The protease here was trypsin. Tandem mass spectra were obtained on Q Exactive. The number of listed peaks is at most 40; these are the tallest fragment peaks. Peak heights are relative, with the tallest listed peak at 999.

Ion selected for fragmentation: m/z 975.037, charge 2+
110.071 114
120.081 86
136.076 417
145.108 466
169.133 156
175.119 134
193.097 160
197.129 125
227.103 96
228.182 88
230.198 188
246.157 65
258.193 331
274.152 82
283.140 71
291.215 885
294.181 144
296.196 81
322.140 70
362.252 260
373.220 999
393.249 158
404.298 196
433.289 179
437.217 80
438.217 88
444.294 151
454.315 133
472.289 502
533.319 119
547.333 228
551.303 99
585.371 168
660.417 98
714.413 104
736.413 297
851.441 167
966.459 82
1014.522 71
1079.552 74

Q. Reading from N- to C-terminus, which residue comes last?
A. K (lysine).

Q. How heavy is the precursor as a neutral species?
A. It comes to 1948.059 Da, via (m/z − 1.00728) × 2.

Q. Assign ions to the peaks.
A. 291.215: y1; 362.252: y2; 433.289: y3; 547.333: y4; 660.417: y5; 258.193: b1; 373.220: b2; 472.289: b3; 585.371: b4; 714.413: b5; 1014.522: b8; 230.198: a1; 444.294: a3; 120.081: immonium F; 145.108: cleaved tag

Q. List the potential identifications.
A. [+144.1021]-IDVLEGNEQFINAAK[+144.1021] 0.99

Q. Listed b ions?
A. b1, b2, b3, b4, b5 and b8.